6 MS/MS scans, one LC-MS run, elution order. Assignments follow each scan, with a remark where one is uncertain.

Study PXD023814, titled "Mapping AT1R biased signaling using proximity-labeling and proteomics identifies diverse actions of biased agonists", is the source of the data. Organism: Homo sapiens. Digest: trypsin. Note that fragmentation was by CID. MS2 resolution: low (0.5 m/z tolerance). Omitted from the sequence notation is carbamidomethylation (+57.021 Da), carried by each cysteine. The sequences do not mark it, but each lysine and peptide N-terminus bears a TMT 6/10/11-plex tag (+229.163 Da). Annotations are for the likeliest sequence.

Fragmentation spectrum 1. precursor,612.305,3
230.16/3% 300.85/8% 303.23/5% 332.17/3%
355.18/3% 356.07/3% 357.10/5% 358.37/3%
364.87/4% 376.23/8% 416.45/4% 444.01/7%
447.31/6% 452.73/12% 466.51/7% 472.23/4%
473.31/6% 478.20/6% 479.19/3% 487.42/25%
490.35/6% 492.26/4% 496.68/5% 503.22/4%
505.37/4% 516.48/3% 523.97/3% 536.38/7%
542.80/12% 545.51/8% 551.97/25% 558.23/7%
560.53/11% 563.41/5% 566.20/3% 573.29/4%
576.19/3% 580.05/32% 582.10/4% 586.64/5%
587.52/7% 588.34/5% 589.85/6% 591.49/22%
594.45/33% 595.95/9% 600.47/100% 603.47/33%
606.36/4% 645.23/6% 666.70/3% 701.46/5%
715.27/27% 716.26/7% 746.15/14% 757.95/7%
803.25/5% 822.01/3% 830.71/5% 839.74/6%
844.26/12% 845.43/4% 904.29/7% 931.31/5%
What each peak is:
503.22,y4
600.47,y5
300.85,y5²⁺
715.27,y6
844.26,y7
931.31,y8
595.95,y11²⁺
558.23,b3
645.23,b4
746.15,b5
803.25,b6
904.29,b7
452.73,b7²⁺
560.53,b9²⁺
487.42,b8-H2O²⁺
551.97,b9-H2O²⁺
716.26,y6 iso1
845.43,y7 iso1
Putative peptide: VN[+0.9840]NSTGTSEDPSLQR
Probability: 65%
Other possibilities: VNN[+0.9840]STGTSEDPSLQR, probability 35%
Taxon: Homo sapiens
Measured neutral mass: 1833.893 Da

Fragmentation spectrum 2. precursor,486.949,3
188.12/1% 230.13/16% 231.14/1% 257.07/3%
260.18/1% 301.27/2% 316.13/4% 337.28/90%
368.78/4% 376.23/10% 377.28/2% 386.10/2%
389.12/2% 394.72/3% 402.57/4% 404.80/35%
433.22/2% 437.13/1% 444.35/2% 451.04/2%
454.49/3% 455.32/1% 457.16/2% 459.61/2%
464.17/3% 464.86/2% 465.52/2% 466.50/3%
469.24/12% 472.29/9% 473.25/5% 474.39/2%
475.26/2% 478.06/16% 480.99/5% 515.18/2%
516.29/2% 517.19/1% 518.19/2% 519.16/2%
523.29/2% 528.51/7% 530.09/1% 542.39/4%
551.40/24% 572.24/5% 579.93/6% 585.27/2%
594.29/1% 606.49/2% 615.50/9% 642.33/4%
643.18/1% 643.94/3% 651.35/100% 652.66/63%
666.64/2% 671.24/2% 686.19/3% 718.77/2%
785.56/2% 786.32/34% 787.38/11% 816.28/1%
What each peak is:
376.23,y1
523.29,y2
651.35,y4
394.72,y5²⁺
579.93,y9²⁺
301.27,b1
572.24,b4
404.80,b6²⁺
433.22,b7²⁺
469.24,b8²⁺
542.39,b9²⁺
377.28,y1 iso1
Putative peptide: ATAVVDGAFK with a sodium ion in place of a proton (+21.982 Da) (unlocalised)
Probability: 90%
Other possibilities: none close
Taxon: Homo sapiens
Measured neutral mass: 1457.825 Da

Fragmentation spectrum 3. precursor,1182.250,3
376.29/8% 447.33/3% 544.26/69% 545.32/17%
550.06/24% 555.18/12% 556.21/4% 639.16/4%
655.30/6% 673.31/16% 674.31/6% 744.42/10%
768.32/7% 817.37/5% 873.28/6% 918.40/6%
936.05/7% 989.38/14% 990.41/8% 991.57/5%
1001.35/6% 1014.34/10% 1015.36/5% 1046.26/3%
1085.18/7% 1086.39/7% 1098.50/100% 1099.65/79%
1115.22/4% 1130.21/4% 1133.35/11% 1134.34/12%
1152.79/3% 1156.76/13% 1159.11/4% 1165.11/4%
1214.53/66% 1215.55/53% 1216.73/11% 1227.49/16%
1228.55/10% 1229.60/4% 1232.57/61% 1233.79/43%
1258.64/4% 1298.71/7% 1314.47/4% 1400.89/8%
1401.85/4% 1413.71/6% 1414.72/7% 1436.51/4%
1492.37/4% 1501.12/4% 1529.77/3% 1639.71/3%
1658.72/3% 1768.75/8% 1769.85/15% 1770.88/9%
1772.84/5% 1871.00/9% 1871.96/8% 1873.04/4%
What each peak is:
376.29,y1
447.33,y2
544.26,y3
673.31,y4
744.42,y5
873.28,y6
1001.35,y7
1098.50,y8
550.06,y8²⁺
1227.49,y9
1298.71,y10
1413.71,y11
1772.84,y14
1156.76,y19²⁺
817.37,b5
918.40,b6
989.38,b7
1046.26,b8
1133.35,b9
1232.57,b10
1529.77,b13
1658.72,b14
1871.00,b16
936.05,b16²⁺
1159.11,b20²⁺
655.30,y4-H2O
1214.53,b21-H2O²⁺ or b10-H2O
545.32,y3 iso1
674.31,y4 iso1
990.41,b7 iso1
1099.65,y8 iso1
1228.55,y9 iso1
1414.72,y11 iso1
1871.96,b16 iso1
Putative peptide: TEVEETAGSVPAEELVEMDAEPQEAEPAK isolated at M+1
Probability: 99%
Other possibilities: none close
Calculated mass: 3542.7228 Da
Taxon: Homo sapiens
Measured neutral mass: 3543.728 Da (M+1 peak)
Order not shown by the fragments: T1-E5, P11-E13, E17-M18

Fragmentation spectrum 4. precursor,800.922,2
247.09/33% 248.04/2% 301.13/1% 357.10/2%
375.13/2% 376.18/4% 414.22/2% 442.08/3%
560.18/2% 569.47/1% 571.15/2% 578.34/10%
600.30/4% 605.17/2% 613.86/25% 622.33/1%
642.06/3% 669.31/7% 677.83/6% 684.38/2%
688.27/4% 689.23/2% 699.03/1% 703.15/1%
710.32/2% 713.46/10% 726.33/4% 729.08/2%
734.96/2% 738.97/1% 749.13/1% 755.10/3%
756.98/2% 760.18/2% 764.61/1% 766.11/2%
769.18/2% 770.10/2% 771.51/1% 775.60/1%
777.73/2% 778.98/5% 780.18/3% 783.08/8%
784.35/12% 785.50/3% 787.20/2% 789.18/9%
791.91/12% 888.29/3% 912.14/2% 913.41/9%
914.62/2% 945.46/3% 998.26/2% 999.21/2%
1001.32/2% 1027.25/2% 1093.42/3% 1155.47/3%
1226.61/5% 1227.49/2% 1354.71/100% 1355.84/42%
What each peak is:
247.09,y2
375.13,y3
688.27,y6
888.29,y8
600.30,b3
713.46,b4
784.35,b5
913.41,b6
1155.47,b8
1226.61,b9
1354.71,b10
791.91,precursor-H2O²⁺
689.23,y6 iso1
785.50,b5 iso1
1227.49,b9 iso1
1355.84,b10 iso1
Putative peptide: ALWLAENQAQPM
Probability: 99%
Other possibilities: none close
Calculated mass: 1599.8282 Da
Taxon: Homo sapiens
Measured neutral mass: 1599.829 Da
Order not shown by the fragments: A1-W3, N7-Q8, P11-M12

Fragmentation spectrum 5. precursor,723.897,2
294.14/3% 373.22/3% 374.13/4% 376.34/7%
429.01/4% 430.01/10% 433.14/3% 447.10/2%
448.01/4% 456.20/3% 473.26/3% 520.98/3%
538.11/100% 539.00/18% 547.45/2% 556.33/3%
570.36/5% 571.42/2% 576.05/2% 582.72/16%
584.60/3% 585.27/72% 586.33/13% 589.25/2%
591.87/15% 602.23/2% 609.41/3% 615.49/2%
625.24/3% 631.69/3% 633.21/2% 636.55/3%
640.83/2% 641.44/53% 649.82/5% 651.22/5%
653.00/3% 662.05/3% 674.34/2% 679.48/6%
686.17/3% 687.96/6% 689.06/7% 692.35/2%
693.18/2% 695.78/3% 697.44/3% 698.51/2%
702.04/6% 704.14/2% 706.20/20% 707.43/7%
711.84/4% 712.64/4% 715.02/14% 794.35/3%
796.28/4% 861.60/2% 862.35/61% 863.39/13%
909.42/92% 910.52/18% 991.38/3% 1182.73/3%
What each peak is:
294.14,y2
538.11,y4
651.22,y5
862.35,y7
585.27,b3
909.42,b6
633.21,y5-H2O
715.02,precursor-H2O²⁺
539.00,y4 iso1
586.33,b3 iso1
863.39,y7 iso1
910.52,b6 iso1
Putative peptide: ELIPNIPFQM[+15.9949]
Probability: 25%
Other possibilities: none close
Measured neutral mass: 1445.779 Da

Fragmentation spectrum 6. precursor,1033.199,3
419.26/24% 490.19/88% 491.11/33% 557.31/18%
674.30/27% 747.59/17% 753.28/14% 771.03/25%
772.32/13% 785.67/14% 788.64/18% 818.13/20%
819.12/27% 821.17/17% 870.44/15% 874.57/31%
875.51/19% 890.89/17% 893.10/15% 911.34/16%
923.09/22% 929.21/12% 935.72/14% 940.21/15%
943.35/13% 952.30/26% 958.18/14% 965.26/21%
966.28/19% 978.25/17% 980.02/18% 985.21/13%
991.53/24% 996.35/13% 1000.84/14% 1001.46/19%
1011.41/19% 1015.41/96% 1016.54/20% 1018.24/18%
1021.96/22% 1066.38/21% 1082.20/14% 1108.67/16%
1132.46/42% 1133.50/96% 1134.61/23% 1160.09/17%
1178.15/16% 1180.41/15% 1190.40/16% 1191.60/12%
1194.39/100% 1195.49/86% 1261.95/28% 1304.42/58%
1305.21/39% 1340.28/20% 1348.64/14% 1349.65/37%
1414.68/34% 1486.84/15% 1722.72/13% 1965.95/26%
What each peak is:
419.26,y3
490.19,y4
674.30,y6
821.17,y7
1132.46,y10
1348.64,y12
952.30,y18²⁺
965.26,b6
1066.38,b7
819.12,b13²⁺
1965.95,b16
1304.42,b22²⁺
1340.28,b23²⁺
491.11,y4 iso1
Putative peptide: NQFQAFTQ[+0.9840]PATDGLSEPDVFAIAPFR
Probability: 50%
Other possibilities: NQFQAFTQPATDGLSEPDVFAIAPFR isolated at M+1, probability 30%
Taxon: Homo sapiens
Measured neutral mass: 3096.575 Da